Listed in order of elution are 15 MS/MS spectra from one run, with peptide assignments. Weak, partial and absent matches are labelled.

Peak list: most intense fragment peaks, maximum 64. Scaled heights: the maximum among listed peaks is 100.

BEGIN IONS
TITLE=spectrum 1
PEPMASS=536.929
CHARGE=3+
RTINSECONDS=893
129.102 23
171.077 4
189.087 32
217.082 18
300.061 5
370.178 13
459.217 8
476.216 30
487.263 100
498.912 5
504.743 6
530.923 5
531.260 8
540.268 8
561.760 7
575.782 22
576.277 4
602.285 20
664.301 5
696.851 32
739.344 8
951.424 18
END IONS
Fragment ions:
mz,ion
487.263,y4
602.285,y5 +D
739.344,y6 +H
370.178,y6++
951.424,y8 +PD
476.216,y8++
540.268,y9++ +K
575.782,y10++ +A
696.851,y11++ +K(gg)
217.082,b2 +SE
459.217,b3 +K(gg)
561.760,b9++
189.087,a2
530.923,p-H2O+++
531.260,p-NH3+++
ID: SEK(gg)AKPDHDPNTR
P(correct): 0.99
Calculated mass: 1607.7652 Da; Share of listed intensity explained: 86%; Protein match: 5'-3' exoribonuclease 1 (Xrn1, P97789); Organism: Mus musculus; Order not shown by the fragments: S1-E2, P6-D7, P10-R13

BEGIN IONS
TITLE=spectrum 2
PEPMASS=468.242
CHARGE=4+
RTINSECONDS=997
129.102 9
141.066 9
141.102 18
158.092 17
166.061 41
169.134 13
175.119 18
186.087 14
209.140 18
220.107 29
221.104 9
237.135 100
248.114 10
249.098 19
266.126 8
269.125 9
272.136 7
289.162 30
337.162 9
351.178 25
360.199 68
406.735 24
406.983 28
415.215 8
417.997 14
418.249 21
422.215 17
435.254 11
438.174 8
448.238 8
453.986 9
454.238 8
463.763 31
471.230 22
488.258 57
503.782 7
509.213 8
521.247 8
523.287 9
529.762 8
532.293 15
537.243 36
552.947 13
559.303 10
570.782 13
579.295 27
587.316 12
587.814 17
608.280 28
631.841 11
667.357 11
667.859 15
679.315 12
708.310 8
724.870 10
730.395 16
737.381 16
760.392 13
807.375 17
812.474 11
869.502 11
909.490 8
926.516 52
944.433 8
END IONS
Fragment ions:
mz,ion
175.119,y1 +R
289.162,y2 +N
360.199,y3 +A
488.258,y4 +Q
730.395,y5 +K(gg)
926.516,y7 +PV
463.763,y7++
532.293,y8++ +H
631.841,y10++ +AQ
667.357,y11++ +A
724.870,y12++ +D
760.392,y13++ +A
237.135,b2 +VH
351.178,b3 +N
422.215,b4 +A
537.243,b5 +D
269.125,b5++
608.280,b6 +A
679.315,b7 +A
807.375,b8 +Q
944.433,b9 +H
521.247,b10++ +P
570.782,b11++ +V
158.092,y1-NH3
272.136,y2-NH3
471.230,y4-NH3
909.490,y7-NH3
209.140,a2
186.087,internal-NA
266.126,internal-QH
337.162,internal-AQH
438.174,internal-HNAD
667.859,y11++ M+1
ID: VHNADAAQHPVK(gg)QANR
P(correct): 0.99
Calculated mass: 1868.9354 Da; Share of listed intensity explained: 62%; Protein match: E3 ubiquitin-protein ligase RAD18 (Rad18, Q9QXK2); Organism: Mus musculus; Order not shown by the fragments: V1-H2

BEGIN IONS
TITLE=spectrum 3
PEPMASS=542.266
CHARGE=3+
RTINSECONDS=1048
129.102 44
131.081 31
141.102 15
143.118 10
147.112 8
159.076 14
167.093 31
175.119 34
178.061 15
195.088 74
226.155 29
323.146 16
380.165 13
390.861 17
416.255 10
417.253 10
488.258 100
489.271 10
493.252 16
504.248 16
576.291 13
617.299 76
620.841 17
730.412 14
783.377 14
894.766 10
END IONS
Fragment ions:
mz,ion
175.119,y1 +R
488.258,y4 +GQQ
617.299,y5 +E
195.088,b2 +GH
323.146,b3 +Q
380.165,b4 +G
493.252,b5 +I
576.291,b6-H2O
167.093,a2
131.081,internal-TG-CO
159.076,internal-TG
ID: GHQGITGDK(gg)EGQQR
P(correct): 0.99
Calculated mass: 1623.7713 Da; Share of listed intensity explained: 64%; Protein match: Nonsense-mediated mRNA decay factor SMG7 (Smg7, Q5RJH6); Organism: Mus musculus; Order not shown by the fragments: G1-H2, T6-K9, G11-Q13

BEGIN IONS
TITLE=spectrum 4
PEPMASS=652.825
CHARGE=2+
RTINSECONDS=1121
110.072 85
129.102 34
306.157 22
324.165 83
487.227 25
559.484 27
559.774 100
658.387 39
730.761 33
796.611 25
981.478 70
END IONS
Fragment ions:
mz,ion
658.387,y5
981.478,y7 +YC(cam)
559.774,y8++ +H
324.165,b3 +SVH
487.227,b4 +Y
129.102,y1-H2O
306.157,b3-H2O
110.072,immonium H
ID: SVHYC(cam)PATK(gg)K
P(correct): 0.90
Calculated mass: 1303.6343 Da; Share of listed intensity explained: 84%; Protein match: DNA replication licensing factor MCM3 (Mcm3, P25206); Organism: Mus musculus; Order not shown by the fragments: S1-V2, P6-K10

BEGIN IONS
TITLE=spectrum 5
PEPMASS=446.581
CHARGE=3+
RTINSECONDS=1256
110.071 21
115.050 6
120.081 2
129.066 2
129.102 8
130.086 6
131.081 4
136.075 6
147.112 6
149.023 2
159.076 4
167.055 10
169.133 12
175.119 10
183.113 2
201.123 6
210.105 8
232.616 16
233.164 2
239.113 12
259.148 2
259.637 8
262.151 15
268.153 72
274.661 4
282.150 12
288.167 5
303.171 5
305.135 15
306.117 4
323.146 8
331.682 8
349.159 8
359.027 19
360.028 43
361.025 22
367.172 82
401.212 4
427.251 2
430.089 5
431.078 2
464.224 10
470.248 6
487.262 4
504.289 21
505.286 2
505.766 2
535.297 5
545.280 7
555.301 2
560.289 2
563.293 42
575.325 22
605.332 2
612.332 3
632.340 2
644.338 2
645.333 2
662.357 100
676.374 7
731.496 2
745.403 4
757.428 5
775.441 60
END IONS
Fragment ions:
mz,ion
175.119,y1 +R
262.151,y2 +S
504.289,y3 +K(gg)
575.325,y4 +A
288.167,y4++
662.357,y5 +S
331.682,y5++
775.441,y6 +L
239.113,b2 +HT
367.172,b3 +Q
464.224,b4 +P
232.616,b4++
563.293,b5 +V
282.150,b5++
676.374,b6 +L
487.262,y3-NH3
645.333,y5-NH3
757.428,y6-H2O
349.159,b3-H2O
545.280,b5-H2O
745.403,b7-H2O
535.297,a5
131.081,internal-SA-CO
159.076,internal-SA
183.113,internal-LS-H2O
201.123,internal-LS
401.212,internal-SAK(gg)
110.071,immonium H
ID: HTQPVLSAK(gg)SR
P(correct): 0.99
Calculated mass: 1336.7211 Da; Share of listed intensity explained: 62%; Protein match: E3 ubiquitin-protein ligase Arkadia (Rnf111, Q99ML9); Organism: Mus musculus; Order not shown by the fragments: H1-T2

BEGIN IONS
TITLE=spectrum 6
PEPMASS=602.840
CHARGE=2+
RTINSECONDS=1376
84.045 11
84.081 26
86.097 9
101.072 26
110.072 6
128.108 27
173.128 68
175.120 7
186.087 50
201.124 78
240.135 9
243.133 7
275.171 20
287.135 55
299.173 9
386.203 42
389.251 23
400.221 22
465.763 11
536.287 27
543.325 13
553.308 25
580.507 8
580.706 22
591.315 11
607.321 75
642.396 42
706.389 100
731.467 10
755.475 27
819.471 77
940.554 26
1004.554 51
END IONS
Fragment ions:
mz,ion
389.251,y2 +K(gg)K
536.287,y3 +M(ox)
607.321,y4 +A
706.389,y5 +V
819.471,y6 +I
1004.554,y8 +GQ
553.308,y9++ +T
201.124,b2 +VT
386.203,b4 +GQ
543.325,y4-CH4SO
642.396,y5-CH4SO
755.475,y6-CH4SO
465.763,y7-NH3++
940.554,y8-CH4SO
240.135,b3-H2O
173.128,a2
186.087,internal-GQ
287.135,internal-TGQ
299.173,internal-GQI
400.221,internal-TGQI
84.045,immonium Q-NH3
84.081,immonium K-NH3
86.097,immonium L/I
101.072,immonium Q
ID: VTGQIVAM(ox)K(gg)K
P(correct): 0.80
Lower-ranked matches: VTGQIVAM(ox)KK(gg), 0.20
The site of the modification is ambiguous.
Protein match: Cyclin-dependent kinase 1 (Cdk1, P11440); Organism: Mus musculus

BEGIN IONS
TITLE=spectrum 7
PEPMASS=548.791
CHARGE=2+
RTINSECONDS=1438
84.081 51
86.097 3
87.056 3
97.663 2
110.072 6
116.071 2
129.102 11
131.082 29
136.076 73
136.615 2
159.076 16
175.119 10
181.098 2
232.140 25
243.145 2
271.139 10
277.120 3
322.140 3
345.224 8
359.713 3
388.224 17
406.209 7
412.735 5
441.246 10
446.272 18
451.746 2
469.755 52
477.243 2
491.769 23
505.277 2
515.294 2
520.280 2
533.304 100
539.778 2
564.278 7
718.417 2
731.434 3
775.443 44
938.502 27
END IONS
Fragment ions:
mz,ion
175.119,y1 +R
232.140,y2 +G
345.224,y3 +I
446.272,y4 +T
533.304,y5 +S
775.443,y6 +K(gg)
388.224,y6++
938.502,y7 +Y
469.755,y7++
505.277,y8++ +A
159.076,b2 +SA
322.140,b3 +Y
564.278,b4 +K(gg)
515.294,y5-H2O
131.082,a2
406.209,internal-YK(gg)
477.243,internal-AYK(gg)
86.097,immonium L/I
136.076,immonium Y
ID: SAYK(gg)STIGR
P(correct): 0.99
Calculated mass: 1095.5673 Da; Share of listed intensity explained: 75%; Protein match: Annexin A4 (Anxa4, P97429); Organism: Mus musculus; Order not shown by the fragments: none

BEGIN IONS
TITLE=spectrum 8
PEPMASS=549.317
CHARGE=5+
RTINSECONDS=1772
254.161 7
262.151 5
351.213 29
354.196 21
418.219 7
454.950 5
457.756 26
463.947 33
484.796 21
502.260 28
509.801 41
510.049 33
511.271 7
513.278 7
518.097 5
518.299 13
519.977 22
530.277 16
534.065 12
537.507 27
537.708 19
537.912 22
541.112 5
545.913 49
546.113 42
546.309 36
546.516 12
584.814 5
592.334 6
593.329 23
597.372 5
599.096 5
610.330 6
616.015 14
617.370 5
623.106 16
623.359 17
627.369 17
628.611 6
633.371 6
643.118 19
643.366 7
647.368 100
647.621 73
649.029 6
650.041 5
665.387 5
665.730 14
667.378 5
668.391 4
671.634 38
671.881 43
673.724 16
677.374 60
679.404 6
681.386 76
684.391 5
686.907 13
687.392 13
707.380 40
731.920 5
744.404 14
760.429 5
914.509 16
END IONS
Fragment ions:
mz,ion
513.278,y5
610.330,y6 +P
707.380,y7 +P
354.196,y7++
593.329,y11++
677.374,y13++ +PA
592.334,y17+++
616.015,y18+++ +A
649.029,y19+++ +V
681.386,y20+++ +P
518.097,y25^5
254.161,b2 +RP
351.213,b3 +P
484.796,b9++
617.370,b12++ +PPA
463.947,b13+++ +R
519.977,b15+++ +PA
627.369,b18+++ +PPQ
679.404,b19+++ +R
584.814,y11-NH3++
914.509,y18-H2O++
684.391,b6-NH3
686.907,b13-NH3++
545.913,p-NH3^5
647.368,internal-PAPPQR
518.299,y25^5 M+1
546.113,p-NH3^5 M+1
546.309,p-NH3^5 M+2
ID: RPPPPRPVAPPARPAPPQRPPPPSGR
P(correct): 0.99
Calculated mass: 2741.5466 Da; Share of listed intensity explained: 54%; Protein match: Synaptojanin 1 (Synj1, A0A338P6C7); Organism: Mus musculus; Order not shown by the fragments: P4-R6, P10-A12, P14-A15, P16-Q18, P22-R26

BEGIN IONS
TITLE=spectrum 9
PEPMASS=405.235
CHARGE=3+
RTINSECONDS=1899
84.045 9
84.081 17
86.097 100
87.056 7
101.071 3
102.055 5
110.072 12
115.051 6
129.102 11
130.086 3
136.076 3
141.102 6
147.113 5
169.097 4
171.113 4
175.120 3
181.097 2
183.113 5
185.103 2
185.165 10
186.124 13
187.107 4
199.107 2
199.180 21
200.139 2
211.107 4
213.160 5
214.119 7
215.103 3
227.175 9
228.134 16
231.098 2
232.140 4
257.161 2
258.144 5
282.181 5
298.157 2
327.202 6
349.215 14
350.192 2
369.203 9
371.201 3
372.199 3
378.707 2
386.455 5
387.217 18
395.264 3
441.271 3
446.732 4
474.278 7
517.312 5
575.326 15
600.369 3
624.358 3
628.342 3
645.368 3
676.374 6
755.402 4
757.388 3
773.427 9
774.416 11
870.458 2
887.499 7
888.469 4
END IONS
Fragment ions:
mz,ion
175.120,y1 +R
474.278,y3 +GK(gg)
575.326,y4 +T
676.374,y5 +T
773.427,y6 +P
387.217,y6++
227.175,b2 +II
441.271,b4 +VD
378.707,y6-NH3++
199.180,a2
171.113,internal-PT-CO
181.097,internal-PT-H2O
185.165,internal-IV-CO
187.107,internal-VD-CO
199.107,internal-PT
213.160,internal-IV
215.103,internal-VD
86.097,immonium L/I
ID: IIVDPTTGK(gg)R
P(correct): 0.99
Calculated mass: 1212.6826 Da; Share of listed intensity explained: 47%; Protein match: Serine/threonine-protein kinase PLK2 (Plk2, P53351); Organism: Mus musculus; Order not shown by the fragments: V3-D4, G8-K9

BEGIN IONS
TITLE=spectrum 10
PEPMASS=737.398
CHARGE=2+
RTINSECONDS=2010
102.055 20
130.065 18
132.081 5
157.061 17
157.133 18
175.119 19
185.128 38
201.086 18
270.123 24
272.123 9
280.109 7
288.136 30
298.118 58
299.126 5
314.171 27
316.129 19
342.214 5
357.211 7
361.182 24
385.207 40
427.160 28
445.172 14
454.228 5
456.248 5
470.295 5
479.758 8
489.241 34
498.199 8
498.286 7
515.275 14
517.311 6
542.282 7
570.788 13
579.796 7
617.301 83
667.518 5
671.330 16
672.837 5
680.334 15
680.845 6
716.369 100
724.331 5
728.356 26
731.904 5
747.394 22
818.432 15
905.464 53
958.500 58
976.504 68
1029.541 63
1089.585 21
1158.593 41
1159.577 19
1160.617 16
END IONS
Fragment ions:
mz,ion
517.311,y3 +K(gg)QK
747.394,y5 +TE
818.432,y6 +A
905.464,y7 +S
976.504,y8 +A
1089.585,y9 +L
1160.617,y10 +A
680.845,y12++ +AE
185.128,b2 +LA
314.171,b3 +E
385.207,b4 +A
498.286,b5 +L
958.500,y8-H2O
479.758,y8-H2O++
157.133,a2
357.211,a4
470.295,a5
272.123,internal-AEA
102.055,immonium E
ID: LAEALASATEK(gg)QK
P(correct): 0.85
Lower-ranked matches: LAEALASATEKQK(gg), 0.10
The site of the modification is ambiguous.
Calculated mass: 1472.7835 Da; Share of listed intensity explained: 37%; Protein match: Tudor-interacting repair regulator protein (Nudt16l1, Q8VHN8); Organism: Mus musculus; Order not shown by the fragments: T9-E10, K11-K13

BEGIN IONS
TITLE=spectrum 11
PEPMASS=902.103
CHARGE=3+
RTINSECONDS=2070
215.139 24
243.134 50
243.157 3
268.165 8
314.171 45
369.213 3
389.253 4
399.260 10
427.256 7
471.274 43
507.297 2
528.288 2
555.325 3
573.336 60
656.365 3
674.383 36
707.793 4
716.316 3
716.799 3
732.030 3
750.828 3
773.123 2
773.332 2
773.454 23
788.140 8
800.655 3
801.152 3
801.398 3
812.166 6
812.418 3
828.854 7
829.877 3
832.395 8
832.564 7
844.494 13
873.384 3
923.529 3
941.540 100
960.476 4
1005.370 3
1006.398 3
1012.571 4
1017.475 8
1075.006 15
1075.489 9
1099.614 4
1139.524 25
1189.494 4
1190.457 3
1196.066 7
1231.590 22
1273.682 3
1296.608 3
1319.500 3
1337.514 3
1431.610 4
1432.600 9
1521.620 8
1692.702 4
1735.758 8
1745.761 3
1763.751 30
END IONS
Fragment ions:
mz,ion
389.253,y2 +K(gg)K
573.336,y4 +PS
674.383,y5 +T
773.454,y6 +V
844.494,y7 +A
941.540,y8 +P
471.274,y8++
1012.571,y9 +A
1099.614,y10 +S
1273.682,y12 +SS
1017.475,y19++
1075.006,y20++ +D
1139.524,y21++ +E
1196.066,y22++ +I
1231.590,y23++ +A
243.134,b2 +LE
314.171,b3 +A
427.256,b4 +I
873.384,b8
1431.610,b13
716.316,b13++
1692.702,b16 +SSS
1763.751,b17 +A
555.325,y4-H2O
656.365,y5-H2O
923.529,y8-H2O
707.793,b13-NH3++
750.828,b14-H2O++
1745.761,b17-H2O
215.139,a2
399.260,a4
1735.758,a17
268.165,internal-PAV
369.213,internal-PAVT
ID: LEAIEDDSGRETDSSSAPAVTPSK(gg)K
P(correct): 0.99
Calculated mass: 2703.2835 Da; Share of listed intensity explained: 83%; Protein match: Ubiquitin carboxyl-terminal hydrolase 14 (Usp14, Q9JMA1); Organism: Mus musculus; Order not shown by the fragments: L1-E2, D7-S8, G9-D13, P22-S23, K24-K25

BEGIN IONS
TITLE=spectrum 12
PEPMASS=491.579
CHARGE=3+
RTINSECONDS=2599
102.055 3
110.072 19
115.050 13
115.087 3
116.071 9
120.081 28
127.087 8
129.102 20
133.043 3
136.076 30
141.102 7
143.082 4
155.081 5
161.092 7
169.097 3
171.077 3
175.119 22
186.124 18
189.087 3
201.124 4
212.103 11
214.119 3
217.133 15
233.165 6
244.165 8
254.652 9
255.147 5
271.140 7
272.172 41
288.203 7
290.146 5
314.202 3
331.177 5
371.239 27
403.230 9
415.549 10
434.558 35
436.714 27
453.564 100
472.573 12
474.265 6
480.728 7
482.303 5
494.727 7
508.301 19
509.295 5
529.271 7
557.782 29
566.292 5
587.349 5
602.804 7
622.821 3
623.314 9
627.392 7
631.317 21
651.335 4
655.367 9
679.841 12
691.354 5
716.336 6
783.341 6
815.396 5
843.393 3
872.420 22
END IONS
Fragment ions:
mz,ion
175.119,y1 +R
272.172,y2 +P
371.239,y3 +V
186.124,y3++
508.301,y4 +H
254.652,y4++
655.367,y5 +F
815.396,y6 +C(cam)
872.420,y7 +G
436.714,y7++
557.782,y8++ +K(gg)
631.317,y9++ +F
679.841,y10++ +P
453.564,y10+++
472.573,y11+++ +G
115.050,b2 +GG
212.103,b3 +P
255.147,y2-NH3
127.087,internal-GP-CO
155.081,internal-GP
110.072,immonium H
120.081,immonium F
133.043,immonium C(cam)
ID: GGPFK(gg)GC(cam)FHVPR
P(correct): 0.99
Calculated mass: 1471.7143 Da; Share of listed intensity explained: 60%; Protein match: N-acylglucosamine 2-epimerase (Renbp, P82343); Organism: Mus musculus; Order not shown by the fragments: none

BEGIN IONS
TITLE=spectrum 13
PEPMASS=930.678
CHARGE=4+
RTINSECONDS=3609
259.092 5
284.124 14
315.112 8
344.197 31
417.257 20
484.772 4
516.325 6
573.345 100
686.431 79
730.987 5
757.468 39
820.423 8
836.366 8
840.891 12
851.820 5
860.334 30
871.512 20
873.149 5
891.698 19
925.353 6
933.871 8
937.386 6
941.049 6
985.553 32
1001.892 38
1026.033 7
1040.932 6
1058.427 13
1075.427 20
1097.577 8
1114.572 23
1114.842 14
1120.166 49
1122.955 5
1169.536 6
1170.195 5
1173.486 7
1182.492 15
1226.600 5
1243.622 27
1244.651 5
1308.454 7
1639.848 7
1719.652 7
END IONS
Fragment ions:
mz,ion
417.257,y2 +K(gg)R
516.325,y3 +V
573.345,y4 +G
686.431,y5 +I
757.468,y6 +A
871.512,y7 +N
985.553,y8 +N
1639.848,y14
820.423,y14++
1026.033,y18++
1120.166,y29+++
1040.932,b18++
1182.492,b21++ +PGE
484.772,y8-NH3++
1097.577,y9-NH3
1226.600,y10-NH3
344.197,b3-H2O
1173.486,b21-H2O++
259.092,internal-EE
284.124,internal-PGE
315.112,internal-PGC(cam)
ID: ITFPGC(cam)FTNSC(cam)C(cam)SHPLSNPGELEENNAIGVK(gg)R
P(correct): 0.90
Calculated mass: 3718.6926 Da; Share of listed intensity explained: 63%; Protein match: Isopentenyl-diphosphate Delta-isomerase 1 (Idi1, P58044); Organism: Mus musculus; Order not shown by the fragments: I1-F3, P4-H14, P15-N18, P19-E21, L22-E24, K31-R32

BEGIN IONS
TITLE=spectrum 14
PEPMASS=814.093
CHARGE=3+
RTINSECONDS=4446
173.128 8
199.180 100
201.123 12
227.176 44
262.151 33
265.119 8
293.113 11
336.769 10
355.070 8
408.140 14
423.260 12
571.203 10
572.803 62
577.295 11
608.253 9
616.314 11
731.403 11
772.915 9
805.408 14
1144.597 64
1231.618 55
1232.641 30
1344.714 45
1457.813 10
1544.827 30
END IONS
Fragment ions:
mz,ion
262.151,y2 +SR
577.295,y5 +SLD
805.408,y7 +EV
1144.597,y9 +PK(gg)
572.803,y9++
1231.618,y10 +S
616.314,y10++
1344.714,y11 +L
1544.827,y13 +SI
772.915,y13++
227.176,b2 +LI
199.180,a2
173.128,internal-SI-CO
201.123,internal-SI
265.119,internal-YE-CO
293.113,internal-YE
408.140,internal-YED
571.203,internal-YEDY
ID: LIYEDYVSILSPK(gg)EVSLDSR
P(correct): 0.90
Calculated mass: 2439.2533 Da; Share of listed intensity explained: 86%; Protein match: Regulator of G-protein signaling 19 (Rgs19, Q9CX84); Organism: Mus musculus; Order not shown by the fragments: Y3-V7, S8-I9, P12-K13, E14-V15, S16-D18, S19-R20

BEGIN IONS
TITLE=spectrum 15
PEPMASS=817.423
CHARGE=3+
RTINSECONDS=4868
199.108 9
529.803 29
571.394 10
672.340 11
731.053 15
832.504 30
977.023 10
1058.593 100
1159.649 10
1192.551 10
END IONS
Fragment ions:
mz,ion
571.394,y5
832.504,y7 +NF
1058.593,y9 +PE
529.803,y9++
1159.649,y10 +T
1192.551,b10
199.108,internal-TP
672.340,internal-PENFLA
ID: GVLK(gg)DYTGEDVTPENFLAVLR
P(correct): 0.90
Calculated mass: 2449.2489 Da; Share of listed intensity explained: 89%; Protein match: Legumain (Lgmn, O89017); Organism: Mus musculus; Order not shown by the fragments: G1-D10, P13-E14, N15-F16, L17-R21

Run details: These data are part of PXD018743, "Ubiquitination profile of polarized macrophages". The sample originates from Mus musculus. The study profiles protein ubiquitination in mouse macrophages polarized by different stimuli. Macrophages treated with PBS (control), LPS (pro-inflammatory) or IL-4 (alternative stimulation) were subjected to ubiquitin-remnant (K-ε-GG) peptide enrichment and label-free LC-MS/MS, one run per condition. Conditions of this sample: material: macrophages; treatment: vehicle (PBS); extract: K-ε-GG ubiquitin remnant peptide enrichment. Enzyme: trypsin. Instrument and fragmentation method: Q Exactive, HCD.